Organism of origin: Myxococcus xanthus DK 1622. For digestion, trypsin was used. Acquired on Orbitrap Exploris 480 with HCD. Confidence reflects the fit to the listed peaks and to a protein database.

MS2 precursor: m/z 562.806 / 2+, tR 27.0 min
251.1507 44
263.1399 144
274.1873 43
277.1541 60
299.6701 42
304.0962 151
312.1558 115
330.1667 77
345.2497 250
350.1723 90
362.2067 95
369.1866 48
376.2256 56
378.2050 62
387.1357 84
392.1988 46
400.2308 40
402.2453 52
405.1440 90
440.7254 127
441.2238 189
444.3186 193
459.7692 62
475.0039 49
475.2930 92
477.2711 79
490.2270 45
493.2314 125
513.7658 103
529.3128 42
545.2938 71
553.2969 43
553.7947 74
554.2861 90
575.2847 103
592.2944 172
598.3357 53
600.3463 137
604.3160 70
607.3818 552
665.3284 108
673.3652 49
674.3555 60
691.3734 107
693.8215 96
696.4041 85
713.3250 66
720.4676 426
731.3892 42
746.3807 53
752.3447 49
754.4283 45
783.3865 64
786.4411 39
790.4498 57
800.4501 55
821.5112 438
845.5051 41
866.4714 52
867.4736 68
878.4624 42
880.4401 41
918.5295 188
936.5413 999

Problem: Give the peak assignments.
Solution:
| m/z | ion |
|---|---|
| 345.2497 | y3 |
| 444.3186 | y4 |
| 607.3818 | y5 |
| 720.4676 | y6 |
| 821.5112 | y7 |
| 936.5413 | y8 |
| 304.0962 | b3 |
| 405.1440 | b4 |
| 918.5295 | y8-18 |
| 459.7692 | y8-18^2 |
| 387.1357 | b4-18 |
| 553.7947 | p-18^2 |
| 554.2861 | p-17^2 |
| 263.1399 | internal YV |
| 277.1541 | internal LY |
| 312.1558 | internal DTL-18 |
| 330.1667 | internal DTL |
| 362.2067 | internal YVV |
| 376.2256 | internal LYV |
| 378.2050 | internal TLY |
| 475.2930 | internal LYVV |
| 477.2711 | internal TLYV |
| 493.2314 | internal DTLY |

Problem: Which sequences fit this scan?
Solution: GMDTLYVVVK, probability 99%

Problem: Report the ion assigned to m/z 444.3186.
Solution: m/z 444.3186 = y4; the last 4 residues (VVVK), charge 1+.